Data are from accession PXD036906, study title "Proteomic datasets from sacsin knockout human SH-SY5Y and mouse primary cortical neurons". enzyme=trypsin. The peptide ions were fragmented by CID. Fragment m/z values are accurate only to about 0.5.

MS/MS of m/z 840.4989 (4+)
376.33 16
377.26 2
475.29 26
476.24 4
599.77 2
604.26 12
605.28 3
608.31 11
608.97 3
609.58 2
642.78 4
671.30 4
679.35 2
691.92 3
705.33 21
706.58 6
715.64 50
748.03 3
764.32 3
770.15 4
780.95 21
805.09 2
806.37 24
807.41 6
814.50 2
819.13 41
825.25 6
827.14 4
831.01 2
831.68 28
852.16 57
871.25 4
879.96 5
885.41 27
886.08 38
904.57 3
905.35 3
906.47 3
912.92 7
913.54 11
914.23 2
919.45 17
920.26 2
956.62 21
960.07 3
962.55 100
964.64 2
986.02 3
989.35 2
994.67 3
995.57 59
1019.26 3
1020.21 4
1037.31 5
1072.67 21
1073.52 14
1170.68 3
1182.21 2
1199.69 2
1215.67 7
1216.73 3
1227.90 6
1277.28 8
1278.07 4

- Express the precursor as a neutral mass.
  M = (m/z − 1.00728) × 4 = 3357.966 Da.

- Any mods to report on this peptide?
  Yes; a TMT 6/10/11-plex tag on the N-terminus, a TMT 6/10/11-plex tag on K8 and a TMT 6/10/11-plex tag on K25.

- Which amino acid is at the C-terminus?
  Lysine, i.e. K.

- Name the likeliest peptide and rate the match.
    (tmt)-RVETGVLK(tmt)PGMVVTFAPVNVTTEVK(tmt) (99%)

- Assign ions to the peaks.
  376.33 [y1], 475.29 [y2], 604.26 [y3], 705.33 [y4], 806.37 [y5], 905.35 [y6], 1215.67 [y9], 608.31 [y9^2+], 912.92 [b13^2+], 1037.31 [b15^2+], 1072.67 [b16^2+], 715.64 [b16^3+], 1170.68 [b18^2+], 780.95 [b18^3+], 1227.90 [b19^2+], 819.13 [b19^3+], 1277.28 [b20^2+], 852.16 [b20^3+], 919.45 [b22^3+], 962.55 [b23^3+], 995.57 [b24^3+], 377.26 [y1 iso1], 476.24 [y2 iso1], 605.28 [y3 iso1], 807.41 [y5 iso1], 1216.73 [y9 iso1]

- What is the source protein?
  Elongation factor 1-alpha 1 (Eef1a1, P10126), residues 266 to 290.

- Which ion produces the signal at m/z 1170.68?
  The identity of the m/z 1170.68 peak is b18^2+: the first 18 residues (RVETGVLKPGMVVTFAPV), charge 2+.

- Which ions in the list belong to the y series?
  y1, y2, y3, y4, y5, y6 and y9.